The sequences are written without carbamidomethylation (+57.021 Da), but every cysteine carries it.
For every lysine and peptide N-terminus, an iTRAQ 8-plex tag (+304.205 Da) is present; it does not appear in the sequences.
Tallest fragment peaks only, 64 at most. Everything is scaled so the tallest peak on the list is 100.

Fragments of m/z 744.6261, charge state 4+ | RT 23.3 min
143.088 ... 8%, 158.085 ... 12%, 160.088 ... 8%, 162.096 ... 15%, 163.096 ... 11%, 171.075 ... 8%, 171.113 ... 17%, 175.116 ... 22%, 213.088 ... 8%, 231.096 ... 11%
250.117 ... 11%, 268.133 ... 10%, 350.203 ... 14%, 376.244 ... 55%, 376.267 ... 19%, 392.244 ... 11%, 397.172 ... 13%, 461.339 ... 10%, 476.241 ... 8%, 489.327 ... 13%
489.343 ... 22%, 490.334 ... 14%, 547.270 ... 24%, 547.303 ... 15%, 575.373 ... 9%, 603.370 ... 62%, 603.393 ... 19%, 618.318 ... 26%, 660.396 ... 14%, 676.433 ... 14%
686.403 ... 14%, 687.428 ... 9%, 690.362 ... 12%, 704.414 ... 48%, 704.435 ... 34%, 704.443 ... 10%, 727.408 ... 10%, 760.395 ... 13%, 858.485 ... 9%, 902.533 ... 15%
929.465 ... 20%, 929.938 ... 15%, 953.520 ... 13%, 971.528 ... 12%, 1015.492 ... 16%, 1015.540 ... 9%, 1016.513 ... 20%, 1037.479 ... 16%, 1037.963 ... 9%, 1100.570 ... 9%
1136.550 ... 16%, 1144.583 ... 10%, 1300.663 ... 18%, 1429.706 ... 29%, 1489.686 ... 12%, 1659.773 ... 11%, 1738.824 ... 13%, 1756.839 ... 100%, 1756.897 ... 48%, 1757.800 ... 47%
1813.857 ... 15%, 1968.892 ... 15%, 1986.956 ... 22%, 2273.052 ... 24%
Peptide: ALNTPTSETPTEEREPSAAAAAATER [confident]
Calculated monoisotopic mass: 2974.4786 Da
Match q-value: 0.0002
Protein: Neurobeachin like 2 (MARCHF6, A0ABI8AKP3)
Taxon: Felis catus
Residues whose order the peaks leave open: P5-T6, T11-E12, R14-A18, A23-E25
Labelled peaks:
175.12	y1
213.09	internal ET-18
231.10	internal ET
376.24	b1
461.34	a2
476.24	y4
489.33	b2
575.37	a3
603.37	b3
618.32	y6
686.40	b4-18
704.41	b4
760.40	y8
902.53	b6
929.47	y18^2
971.53	b7-18
1037.48	y20^2
1100.57	b8-18
1136.55	y22^2
1300.66	y13
1429.71	y14
1659.77	y16
1738.82	y17-18
1756.84	y17
1968.89	y19-18
1986.96	y19

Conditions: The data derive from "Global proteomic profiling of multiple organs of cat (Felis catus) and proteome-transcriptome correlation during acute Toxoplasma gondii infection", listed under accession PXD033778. This one is from Felis catus. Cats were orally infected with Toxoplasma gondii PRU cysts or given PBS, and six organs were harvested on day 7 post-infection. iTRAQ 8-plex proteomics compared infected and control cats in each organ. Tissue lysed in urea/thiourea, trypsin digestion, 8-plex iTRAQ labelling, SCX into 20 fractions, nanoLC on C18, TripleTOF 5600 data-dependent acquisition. Protein digestion was performed with trypsin. Instrument | TripleTOF 5600.